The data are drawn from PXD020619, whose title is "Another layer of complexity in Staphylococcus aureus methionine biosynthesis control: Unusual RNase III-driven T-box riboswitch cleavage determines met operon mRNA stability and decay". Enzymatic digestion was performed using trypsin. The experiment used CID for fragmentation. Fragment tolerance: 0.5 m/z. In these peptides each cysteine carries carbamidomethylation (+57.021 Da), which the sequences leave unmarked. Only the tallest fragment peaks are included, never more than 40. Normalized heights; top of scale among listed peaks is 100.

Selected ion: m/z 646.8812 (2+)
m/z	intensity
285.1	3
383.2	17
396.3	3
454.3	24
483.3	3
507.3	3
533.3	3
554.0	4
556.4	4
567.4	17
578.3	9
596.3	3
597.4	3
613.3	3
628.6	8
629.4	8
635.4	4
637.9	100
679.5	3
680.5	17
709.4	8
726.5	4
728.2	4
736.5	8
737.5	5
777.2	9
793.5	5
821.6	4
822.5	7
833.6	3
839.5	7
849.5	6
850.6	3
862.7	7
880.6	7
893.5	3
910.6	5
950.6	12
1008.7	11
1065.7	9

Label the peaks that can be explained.
383.2 y3 | 454.3 y4 | 567.4 y5 | 680.5 y6 | 793.5 y7 | 880.6 y8 | 1008.7 y9 | 285.1 b3 | 613.3 b6 | 726.5 b7 | 839.5 b8 | 910.6 b9 | 862.7 y8-18 | 396.3 b4-17 | 483.3 b5-17 | 596.3 b6-17 | 709.4 b7-17 | 821.6 b8-18 | 822.5 b8-17 | 893.5 b9-17 | 637.9 precursor-18^2

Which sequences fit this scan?
QGVQSLILAPTR[+10.0083]
Chance of being right: 0.99

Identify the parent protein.
DEAD-box ATP-dependent RNA helicase CshA (cshA, Q99SH6), residues 68 to 79.